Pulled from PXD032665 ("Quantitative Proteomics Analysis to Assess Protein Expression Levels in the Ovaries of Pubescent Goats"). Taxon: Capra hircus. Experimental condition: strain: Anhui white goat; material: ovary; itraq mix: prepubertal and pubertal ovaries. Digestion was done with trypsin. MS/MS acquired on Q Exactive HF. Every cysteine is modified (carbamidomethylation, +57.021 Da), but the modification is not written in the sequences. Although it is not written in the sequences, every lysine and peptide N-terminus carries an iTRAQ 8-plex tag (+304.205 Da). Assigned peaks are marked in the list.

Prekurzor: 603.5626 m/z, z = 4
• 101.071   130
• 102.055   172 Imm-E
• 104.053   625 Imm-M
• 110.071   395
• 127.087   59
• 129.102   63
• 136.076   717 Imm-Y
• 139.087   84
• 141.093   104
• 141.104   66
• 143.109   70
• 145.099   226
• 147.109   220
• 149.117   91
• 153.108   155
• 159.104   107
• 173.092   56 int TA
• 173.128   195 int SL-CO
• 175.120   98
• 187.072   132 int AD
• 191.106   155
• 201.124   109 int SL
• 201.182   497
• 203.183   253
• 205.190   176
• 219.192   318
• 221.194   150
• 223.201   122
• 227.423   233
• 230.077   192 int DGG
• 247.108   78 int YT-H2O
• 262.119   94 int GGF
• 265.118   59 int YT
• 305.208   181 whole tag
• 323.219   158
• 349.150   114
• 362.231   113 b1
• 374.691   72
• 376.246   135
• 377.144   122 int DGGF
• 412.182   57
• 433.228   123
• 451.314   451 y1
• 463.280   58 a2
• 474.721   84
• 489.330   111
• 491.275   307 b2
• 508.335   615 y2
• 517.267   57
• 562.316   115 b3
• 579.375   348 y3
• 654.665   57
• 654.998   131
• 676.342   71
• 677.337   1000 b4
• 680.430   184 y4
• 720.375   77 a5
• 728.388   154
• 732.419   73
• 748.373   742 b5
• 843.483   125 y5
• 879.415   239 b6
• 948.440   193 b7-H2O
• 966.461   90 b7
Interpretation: GEADAMSLDGGFIYTAGK (confidence 0.99)
Elemental formula: C92[13C]14H167N25[15N]2O34S
Error: -3.6 ppm
Matched intensity: 59%
Precursor neutral mass: 2410.221 Da